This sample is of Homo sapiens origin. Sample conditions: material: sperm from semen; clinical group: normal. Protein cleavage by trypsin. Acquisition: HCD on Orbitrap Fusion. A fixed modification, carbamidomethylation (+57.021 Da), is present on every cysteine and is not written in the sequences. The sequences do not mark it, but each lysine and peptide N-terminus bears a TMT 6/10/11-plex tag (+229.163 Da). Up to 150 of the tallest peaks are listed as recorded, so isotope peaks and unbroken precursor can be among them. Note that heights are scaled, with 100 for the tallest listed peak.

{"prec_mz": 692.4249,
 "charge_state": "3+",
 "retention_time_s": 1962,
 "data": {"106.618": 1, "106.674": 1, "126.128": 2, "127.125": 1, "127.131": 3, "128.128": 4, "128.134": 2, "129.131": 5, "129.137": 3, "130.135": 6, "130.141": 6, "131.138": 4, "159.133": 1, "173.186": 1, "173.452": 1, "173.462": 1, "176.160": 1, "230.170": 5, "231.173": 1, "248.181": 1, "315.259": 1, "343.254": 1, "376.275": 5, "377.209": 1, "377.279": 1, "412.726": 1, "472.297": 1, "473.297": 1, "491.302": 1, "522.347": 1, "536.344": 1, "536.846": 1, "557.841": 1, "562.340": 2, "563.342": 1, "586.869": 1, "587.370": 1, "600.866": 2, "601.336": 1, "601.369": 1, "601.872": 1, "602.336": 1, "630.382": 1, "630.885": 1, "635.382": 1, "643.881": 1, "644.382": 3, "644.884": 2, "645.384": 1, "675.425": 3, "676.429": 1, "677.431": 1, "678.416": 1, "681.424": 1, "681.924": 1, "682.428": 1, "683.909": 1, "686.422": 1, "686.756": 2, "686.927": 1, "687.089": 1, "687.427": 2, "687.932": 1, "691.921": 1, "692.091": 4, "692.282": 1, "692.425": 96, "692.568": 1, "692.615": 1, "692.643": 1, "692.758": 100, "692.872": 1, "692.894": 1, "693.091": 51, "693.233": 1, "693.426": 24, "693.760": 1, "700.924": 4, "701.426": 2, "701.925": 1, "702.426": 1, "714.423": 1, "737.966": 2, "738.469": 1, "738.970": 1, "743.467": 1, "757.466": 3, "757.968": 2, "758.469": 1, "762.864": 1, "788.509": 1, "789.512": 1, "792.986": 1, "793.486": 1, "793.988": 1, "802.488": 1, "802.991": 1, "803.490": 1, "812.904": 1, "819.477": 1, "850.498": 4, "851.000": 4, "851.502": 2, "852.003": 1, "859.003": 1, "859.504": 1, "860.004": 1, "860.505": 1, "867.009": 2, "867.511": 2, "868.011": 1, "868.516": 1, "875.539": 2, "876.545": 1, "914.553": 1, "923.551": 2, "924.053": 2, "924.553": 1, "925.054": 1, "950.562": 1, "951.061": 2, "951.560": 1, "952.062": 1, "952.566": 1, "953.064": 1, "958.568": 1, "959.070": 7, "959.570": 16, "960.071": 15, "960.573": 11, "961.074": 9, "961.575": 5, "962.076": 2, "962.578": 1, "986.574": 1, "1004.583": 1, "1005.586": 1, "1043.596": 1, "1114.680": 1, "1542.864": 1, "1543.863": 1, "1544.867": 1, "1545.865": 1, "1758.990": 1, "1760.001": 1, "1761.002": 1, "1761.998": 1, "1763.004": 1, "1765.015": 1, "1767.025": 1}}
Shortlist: {"LEELKESILADK": "almost certain"}
PTMs: only the fixed ones
Theoretical neutral mass: 2074.2494 Da
Error: +1.7 ppm
Matched intensity: 44%
Backbone bonds with an ion: 11 of 11
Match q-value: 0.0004
Taxon: Homo sapiens
Observed mass: 2074.253 Da
Order not fixed by the main ion series: none
Peaks accounted for: 376.28 y1 +K | 491.30 y2 +D | 562.34 y3 +A | 675.43 y4 +L | 788.51 y5 +I | 875.54 y6 +S | 1004.58 y7 +E | 681.42 y8 2+ +K | 737.97 y9 2+ +L | 802.49 y10 2+ +E | 867.01 y11 2+ +E | 343.25 b1 +L | 472.30 b2 +E | 601.34 b3 +E | 714.42 b4 +L | 536.34 b5 2+ +K | 600.87 b6 2+ +E | 644.38 b7 2+ +S | 700.92 b8 2+ +I | 757.47 b9 2+ +L | 792.99 b10 2+ +A | 850.50 b11 2+ +D | 986.57 y7-H2O | 635.38 b7-H2O 2+ | 315.26 a1 | 686.42 parent-H2O 3+ | 692.43 parent 3+ | 687.43 int. LKES | 230.17 cleaved tag | 126.13 reporter ion | 127.13 reporter ion | 127.13 reporter ion | 128.13 reporter ion | 128.13 reporter ion | 129.13 reporter ion | 129.14 reporter ion | 130.14 reporter ion | 130.14 reporter ion | 131.14 reporter ion | 231.17 cleaved tag M+1 | 377.28 y1 M+1 | 473.30 b2 M+1 | 536.85 b5 2+ M+1 | 563.34 y3 M+1 | 601.37 b6 2+ M+1 | 601.87 b6 2+ M+2 | 602.34 b3 M+1 | 644.88 b7 2+ M+1 | 645.38 b7 2+ M+2 | 676.43 y4 M+1 | 677.43 y4 M+2 | 681.92 y8 2+ M+1 | 682.43 y8 2+ M+2 | 686.76 parent-H2O 3+ M+1 | 687.09 parent-H2O 3+ M+2 | 701.43 b8 2+ M+1 | 701.93 b8 2+ M+2 | 702.43 b8 2+ M+3 | 738.47 y9 2+ M+1 | 738.97 y9 2+ M+2 | 757.97 b9 2+ M+1 | 758.47 b9 2+ M+2 | 789.51 y5 M+1 | 793.49 b10 2+ M+1 | 793.99 b10 2+ M+2 | 802.99 y10 2+ M+1 | 803.49 y10 2+ M+2 | 851.00 b11 2+ M+1 | 851.50 b11 2+ M+2 | 852.00 b11 2+ M+3 | 867.51 y11 2+ M+1 | 868.01 y11 2+ M+2 | 868.52 y11 2+ M+3 | 876.55 y6 M+1 | 1005.59 y7 M+1